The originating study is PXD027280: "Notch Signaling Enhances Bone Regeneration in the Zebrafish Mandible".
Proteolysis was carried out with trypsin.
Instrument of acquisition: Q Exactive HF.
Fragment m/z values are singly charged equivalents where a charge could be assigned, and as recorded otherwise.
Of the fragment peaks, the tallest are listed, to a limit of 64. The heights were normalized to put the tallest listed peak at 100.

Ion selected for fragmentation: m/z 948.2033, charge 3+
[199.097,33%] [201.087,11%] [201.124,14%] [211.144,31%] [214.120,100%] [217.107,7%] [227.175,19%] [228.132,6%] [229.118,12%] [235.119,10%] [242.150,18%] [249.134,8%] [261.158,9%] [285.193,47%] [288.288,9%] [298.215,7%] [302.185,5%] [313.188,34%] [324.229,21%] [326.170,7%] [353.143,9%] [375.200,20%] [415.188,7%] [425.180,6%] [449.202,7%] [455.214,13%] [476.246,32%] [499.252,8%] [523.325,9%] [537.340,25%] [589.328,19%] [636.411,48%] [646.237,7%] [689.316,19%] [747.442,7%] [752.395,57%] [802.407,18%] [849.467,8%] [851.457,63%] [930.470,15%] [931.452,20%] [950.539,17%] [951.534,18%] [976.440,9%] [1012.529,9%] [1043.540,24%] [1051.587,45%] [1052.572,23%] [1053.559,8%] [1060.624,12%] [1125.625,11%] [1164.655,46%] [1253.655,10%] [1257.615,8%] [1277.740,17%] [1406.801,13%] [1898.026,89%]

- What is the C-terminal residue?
  Lysine, K.

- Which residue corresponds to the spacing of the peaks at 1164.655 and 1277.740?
  Gap: 113.085 | Match: leucine or isoleucine (L/I) | Residue mass: 113.084

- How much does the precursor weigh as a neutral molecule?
  Applying (m/z − 1.00728) × 3 yields 2841.588 Da.

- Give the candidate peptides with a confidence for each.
  AAAVPLIPEVEAYLQLLTVVYLTNNK
Match confidence: 0.99
Other possibilities: none close

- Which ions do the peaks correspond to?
  201.087 [internal-EA] | 201.124 [internal-TV] | 211.144 [internal-PL] | 214.120 [b3] | 227.175 [internal-LI] | 229.118 [internal-EV] | 242.150 [internal-LQ] | 261.158 [y2] | 285.193 [a4] | 313.188 [b4] | 324.229 [internal-PLI] | 326.170 [internal-PEV] | 375.200 [y3] | 455.214 [internal-PEVE] | 476.246 [y4] | 523.325 [b6] | 589.328 [y5] | 636.411 [b7] | 689.316 [internal-PEVEAY] | 752.395 [y6] | 851.457 [y7] | 950.539 [y8] | 951.534 [y8+i] | 1051.587 [y9] | 1164.655 [y10] | 1277.740 [y11]

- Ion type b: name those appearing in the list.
  b3, b4, b6 and b7.